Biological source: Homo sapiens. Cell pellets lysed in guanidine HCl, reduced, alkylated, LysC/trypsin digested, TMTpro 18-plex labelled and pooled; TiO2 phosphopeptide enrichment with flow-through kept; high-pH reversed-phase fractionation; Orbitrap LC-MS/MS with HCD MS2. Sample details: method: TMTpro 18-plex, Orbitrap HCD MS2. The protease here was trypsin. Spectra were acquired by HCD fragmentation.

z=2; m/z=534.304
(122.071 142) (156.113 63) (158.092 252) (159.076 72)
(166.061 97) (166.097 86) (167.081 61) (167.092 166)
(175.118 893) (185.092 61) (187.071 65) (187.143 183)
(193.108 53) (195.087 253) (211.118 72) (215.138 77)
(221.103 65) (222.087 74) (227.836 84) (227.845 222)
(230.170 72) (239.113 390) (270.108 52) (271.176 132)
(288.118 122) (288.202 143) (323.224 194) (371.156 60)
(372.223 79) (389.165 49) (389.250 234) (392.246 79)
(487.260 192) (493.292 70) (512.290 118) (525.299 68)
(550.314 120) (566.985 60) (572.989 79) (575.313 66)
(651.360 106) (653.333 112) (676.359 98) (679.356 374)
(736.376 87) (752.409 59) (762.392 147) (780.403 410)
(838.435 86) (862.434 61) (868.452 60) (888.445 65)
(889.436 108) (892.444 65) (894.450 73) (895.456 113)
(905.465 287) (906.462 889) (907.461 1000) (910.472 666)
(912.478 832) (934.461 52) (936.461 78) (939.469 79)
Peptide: (tmtpro)-STGETIR
Certainty: high, 99%
Competing matches: nothing close
Theoretical neutral mass: 1066.5943 Da
Matched intensity: 31%
Bonds covered: 6 of 6
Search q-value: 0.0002
Protein match: T-complex protein 1 subunit alpha (TCP1, P17987)
Precursor neutral mass: 1066.593 Da
Residues the ladder does not order: none
Ion assignments:
(122.071 142)[none] (156.113 63)[none] (158.092 252)[y1-NH3] (159.076 72)[none]
(166.061 97)[none] (166.097 86)[none] (167.081 61)[none] (167.092 166)[none]
(175.118 893)[y1] (185.092 61)[none] (187.071 65)[none] (187.143 183)[none]
(193.108 53)[none] (195.087 253)[none] (211.118 72)[none] (215.138 77)[none]
(221.103 65)[none] (222.087 74)[none] (227.836 84)[none] (227.845 222)[none]
(230.170 72)[none] (239.113 390)[none] (270.108 52)[TGE-H2O internal] (271.176 132)[y2-NH3]
(288.118 122)[TGE internal] (288.202 143)[y2] (323.224 194)[none] (371.156 60)[none]
(372.223 79)[y3-NH3] (389.165 49)[TGET internal] (389.250 234)[y3] (392.246 79)[b1]
(487.260 192)[none] (493.292 70)[b2] (512.290 118)[none] (525.299 68)[parent-H2O^2]
(550.314 120)[b3] (566.985 60)[none] (572.989 79)[none] (575.313 66)[y5]
(651.360 106)[a4] (653.333 112)[none] (676.359 98)[y6] (679.356 374)[b4]
(736.376 87)[none] (752.409 59)[a5] (762.392 147)[b5-H2O] (780.403 410)[b5]
(838.435 86)[none] (862.434 61)[none] (868.452 60)[none] (888.445 65)[none]
(889.436 108)[none] (892.444 65)[none] (894.450 73)[none] (895.456 113)[none]
(905.465 287)[none] (906.462 889)[none] (907.461 1000)[none] (910.472 666)[none]
(912.478 832)[none] (934.461 52)[none] (936.461 78)[none] (939.469 79)[none]